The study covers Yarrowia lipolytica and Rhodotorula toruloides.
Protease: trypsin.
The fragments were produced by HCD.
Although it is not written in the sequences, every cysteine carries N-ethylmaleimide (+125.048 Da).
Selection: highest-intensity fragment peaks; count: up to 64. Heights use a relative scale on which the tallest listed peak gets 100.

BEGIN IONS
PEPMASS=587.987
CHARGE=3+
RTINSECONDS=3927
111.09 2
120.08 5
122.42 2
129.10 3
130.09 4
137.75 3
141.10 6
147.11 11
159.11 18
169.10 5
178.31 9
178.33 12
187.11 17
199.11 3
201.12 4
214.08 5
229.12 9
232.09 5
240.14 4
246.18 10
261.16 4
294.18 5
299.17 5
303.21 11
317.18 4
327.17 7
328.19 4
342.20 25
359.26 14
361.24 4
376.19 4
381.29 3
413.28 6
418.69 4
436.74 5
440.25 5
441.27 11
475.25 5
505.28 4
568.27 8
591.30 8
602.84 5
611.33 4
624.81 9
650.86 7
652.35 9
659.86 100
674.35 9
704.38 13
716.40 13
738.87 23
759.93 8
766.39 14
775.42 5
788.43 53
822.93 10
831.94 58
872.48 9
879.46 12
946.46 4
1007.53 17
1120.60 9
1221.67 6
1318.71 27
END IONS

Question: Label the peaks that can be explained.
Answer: 147.11: y1 +K; 303.21: y2 +R; 505.28: y4 +SD; 652.35: y5 +F; 766.39: y6 +N; 879.46: y7 +L; 1007.53: y8 +Q; 1120.60: y9 +L; 1221.67: y10 +T; 611.33: y10(2+); 1318.71: y11 +P; 659.86: y11(2+); 716.40: y12(2+) +L; 759.93: y13(2+) +S; 788.43: y14(2+) +G; 831.94: y15(2+) +S; 187.11: b2 +VS; 129.10: y1-18; 130.09: y1-17; 650.86: y11-18(2+); 822.93: y15-18(2+); 169.10: b2-18; 159.11: a2; 199.11: PT internal; 201.12: SL internal; 214.08: SGS-18 internal; 232.09: SGS internal; 440.25: PTLQ internal; 120.08: F immonium

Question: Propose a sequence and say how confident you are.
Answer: VSGSLPTLQLNFSDRK (99%)

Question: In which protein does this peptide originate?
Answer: Vacuolar protein sorting-associated protein VPS13 (Rt10032_c01g0159, A0A511K717, Rhodotorula toruloides), residues 884 to 899 (other genes whose proteins hold it: 3).

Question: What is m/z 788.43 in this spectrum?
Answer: At m/z 788.43: y14(2+), corresponding to the last 14 residues (GSLPTLQLNFSDRK), charge 2+.